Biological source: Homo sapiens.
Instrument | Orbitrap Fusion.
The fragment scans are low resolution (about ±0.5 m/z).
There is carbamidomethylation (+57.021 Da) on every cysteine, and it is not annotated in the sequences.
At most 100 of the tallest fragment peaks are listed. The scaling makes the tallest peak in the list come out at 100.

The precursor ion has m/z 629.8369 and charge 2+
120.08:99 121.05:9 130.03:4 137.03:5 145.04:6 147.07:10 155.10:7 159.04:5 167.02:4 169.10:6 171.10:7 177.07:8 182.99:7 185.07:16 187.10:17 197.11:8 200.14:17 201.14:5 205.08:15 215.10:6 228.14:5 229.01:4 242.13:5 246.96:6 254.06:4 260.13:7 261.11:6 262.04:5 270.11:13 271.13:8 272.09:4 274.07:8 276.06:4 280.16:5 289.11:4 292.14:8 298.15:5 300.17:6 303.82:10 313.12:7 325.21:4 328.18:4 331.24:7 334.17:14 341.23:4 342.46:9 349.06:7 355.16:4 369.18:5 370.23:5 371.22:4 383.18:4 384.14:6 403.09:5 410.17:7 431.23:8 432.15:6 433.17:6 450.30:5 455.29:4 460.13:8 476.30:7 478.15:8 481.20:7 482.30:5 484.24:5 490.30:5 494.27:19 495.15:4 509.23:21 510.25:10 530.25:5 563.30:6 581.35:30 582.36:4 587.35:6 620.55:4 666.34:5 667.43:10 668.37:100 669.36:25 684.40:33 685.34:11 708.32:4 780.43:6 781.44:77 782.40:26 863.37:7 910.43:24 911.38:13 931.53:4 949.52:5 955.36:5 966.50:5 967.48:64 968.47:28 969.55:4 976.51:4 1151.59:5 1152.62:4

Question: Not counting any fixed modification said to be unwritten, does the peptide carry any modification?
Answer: Yes, modified as follows: a heavy SILAC label on R12.

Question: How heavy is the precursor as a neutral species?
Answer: 1257.659 Da, the result of (m/z minus 1.00728) times 2.

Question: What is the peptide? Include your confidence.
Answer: SGFGEISSPVIR(+10) (almost certain, 99%)

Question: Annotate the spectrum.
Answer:
185.07 → y1
298.15 → y2
494.27 → y4
581.35 → y5
668.37 → y6
781.44 → y7
910.43 → y8
967.48 → y9
145.04 → b2
292.14 → b3
349.06 → b4
478.15 → b5
167.02 → y1-H2O
280.16 → y2-H2O
476.30 → y4-H2O
949.52 → y9-H2O
274.07 → b3-H2O
460.13 → b5-H2O
120.08 → imm F
495.15 → y4 iso1
582.36 → y5 iso1
669.36 → y6 iso1
782.40 → y7 iso1
911.38 → y8 iso1
968.47 → y9 iso1

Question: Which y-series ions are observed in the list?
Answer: y1, y2, y4, y5, y6, y7, y8 and y9.

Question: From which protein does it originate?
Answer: Nuclear pore complex protein Nup107 (NUP107, P57740), residues 4 to 15.

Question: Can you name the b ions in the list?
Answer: b2, b3, b4 and b5.